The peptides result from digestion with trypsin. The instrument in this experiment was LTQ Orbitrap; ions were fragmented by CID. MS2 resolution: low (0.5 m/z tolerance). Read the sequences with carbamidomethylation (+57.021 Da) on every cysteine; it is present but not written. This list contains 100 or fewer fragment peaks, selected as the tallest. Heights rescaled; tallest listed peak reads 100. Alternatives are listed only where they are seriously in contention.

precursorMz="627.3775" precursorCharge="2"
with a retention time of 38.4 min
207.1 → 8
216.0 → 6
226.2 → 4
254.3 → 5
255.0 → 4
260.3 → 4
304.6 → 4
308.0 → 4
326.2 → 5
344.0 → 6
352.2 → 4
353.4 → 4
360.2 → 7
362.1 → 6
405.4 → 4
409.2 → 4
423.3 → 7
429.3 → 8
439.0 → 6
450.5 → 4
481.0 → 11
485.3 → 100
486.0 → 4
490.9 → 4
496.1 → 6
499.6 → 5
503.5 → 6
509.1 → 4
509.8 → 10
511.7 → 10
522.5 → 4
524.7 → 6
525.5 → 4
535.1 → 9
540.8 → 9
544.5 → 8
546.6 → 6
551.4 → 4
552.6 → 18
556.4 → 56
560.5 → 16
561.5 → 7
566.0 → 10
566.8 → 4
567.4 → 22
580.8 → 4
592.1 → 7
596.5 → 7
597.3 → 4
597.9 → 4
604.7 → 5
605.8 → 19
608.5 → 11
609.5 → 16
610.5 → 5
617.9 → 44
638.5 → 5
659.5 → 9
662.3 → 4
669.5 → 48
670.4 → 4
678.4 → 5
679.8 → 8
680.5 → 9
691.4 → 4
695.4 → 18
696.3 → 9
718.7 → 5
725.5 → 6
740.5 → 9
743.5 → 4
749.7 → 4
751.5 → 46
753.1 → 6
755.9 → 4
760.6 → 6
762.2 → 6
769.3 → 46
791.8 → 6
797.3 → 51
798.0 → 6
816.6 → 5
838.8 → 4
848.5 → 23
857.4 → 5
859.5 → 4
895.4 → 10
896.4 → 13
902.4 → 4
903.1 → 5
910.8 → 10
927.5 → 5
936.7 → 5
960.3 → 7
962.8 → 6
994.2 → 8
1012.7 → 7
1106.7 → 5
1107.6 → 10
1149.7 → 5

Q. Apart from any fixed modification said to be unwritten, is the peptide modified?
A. None.

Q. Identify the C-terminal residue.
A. Lysine, symbol K.

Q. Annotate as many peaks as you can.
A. 260.3 y2 +LK, 485.3 y4 +PQ, 556.4 y5 +A, 669.5 y6 +L, 740.5 y7 +A, 797.3 y8 +G, 910.8 y9 +I, 769.3 b8, 1107.6 b11 +PQL, 1106.7 y11-18, 326.2 b3-18, 567.4 b6-18, 680.5 b7-18, 751.5 b8-18, 848.5 b9-18, 429.3 a4, 617.9 prec-18(2+)

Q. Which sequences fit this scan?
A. ELTIGALAPQLK
Confidence: very high
Other possibilities: -